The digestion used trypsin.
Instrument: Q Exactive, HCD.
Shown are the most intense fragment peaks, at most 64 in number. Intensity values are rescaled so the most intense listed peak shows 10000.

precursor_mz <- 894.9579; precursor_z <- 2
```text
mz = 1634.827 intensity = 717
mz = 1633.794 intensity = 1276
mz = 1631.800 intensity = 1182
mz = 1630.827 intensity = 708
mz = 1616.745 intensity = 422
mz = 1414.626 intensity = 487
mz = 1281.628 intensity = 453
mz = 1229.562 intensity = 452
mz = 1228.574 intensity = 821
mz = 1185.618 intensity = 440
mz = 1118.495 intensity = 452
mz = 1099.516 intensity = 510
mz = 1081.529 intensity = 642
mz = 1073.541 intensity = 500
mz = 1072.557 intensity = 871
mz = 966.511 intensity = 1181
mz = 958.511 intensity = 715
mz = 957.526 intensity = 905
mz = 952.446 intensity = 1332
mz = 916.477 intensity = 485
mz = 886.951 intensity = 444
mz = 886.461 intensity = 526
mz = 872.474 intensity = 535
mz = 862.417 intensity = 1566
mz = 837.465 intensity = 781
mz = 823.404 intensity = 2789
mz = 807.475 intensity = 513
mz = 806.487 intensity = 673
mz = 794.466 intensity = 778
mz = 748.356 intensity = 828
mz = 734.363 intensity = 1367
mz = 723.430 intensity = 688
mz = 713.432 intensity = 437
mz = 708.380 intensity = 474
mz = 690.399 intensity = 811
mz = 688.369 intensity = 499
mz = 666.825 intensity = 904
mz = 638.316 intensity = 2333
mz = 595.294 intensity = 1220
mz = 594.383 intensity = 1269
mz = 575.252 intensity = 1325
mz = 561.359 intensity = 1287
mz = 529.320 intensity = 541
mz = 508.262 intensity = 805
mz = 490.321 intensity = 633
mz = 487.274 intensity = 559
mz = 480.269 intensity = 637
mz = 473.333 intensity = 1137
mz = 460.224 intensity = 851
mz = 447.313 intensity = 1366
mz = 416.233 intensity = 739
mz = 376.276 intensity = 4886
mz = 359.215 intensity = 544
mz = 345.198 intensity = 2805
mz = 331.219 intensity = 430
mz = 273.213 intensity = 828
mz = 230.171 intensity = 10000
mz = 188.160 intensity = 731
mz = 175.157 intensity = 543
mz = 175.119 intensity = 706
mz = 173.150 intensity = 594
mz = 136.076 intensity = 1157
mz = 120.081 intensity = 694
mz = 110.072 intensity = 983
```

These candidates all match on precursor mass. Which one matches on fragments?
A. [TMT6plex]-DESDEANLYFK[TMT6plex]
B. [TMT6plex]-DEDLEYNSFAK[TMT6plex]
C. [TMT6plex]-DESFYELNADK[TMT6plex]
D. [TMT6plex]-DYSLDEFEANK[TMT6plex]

D ([TMT6plex]-DYSLDEFEANK[TMT6plex]). Looking at matched b and y ions, we get 2 for A, 5 for B, 2 for C and 14 for D.

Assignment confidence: 0.99
Peak identities: [(120.08, "imm(F)"), (136.08, "imm(Y)"), (230.17, "intact tag"), (345.20, "b1"), (376.28, "y1"), (480.27, "a2"), (490.32, "y2"), (508.26, "b2"), (561.36, "y3"), (595.29, "b3"), (690.40, "y4"), (708.38, "b4"), (823.40, "b5"), (837.47, "y5"), (952.45, "b6"), (966.51, "y6"), (1081.53, "y7"), (1099.52, "b7")]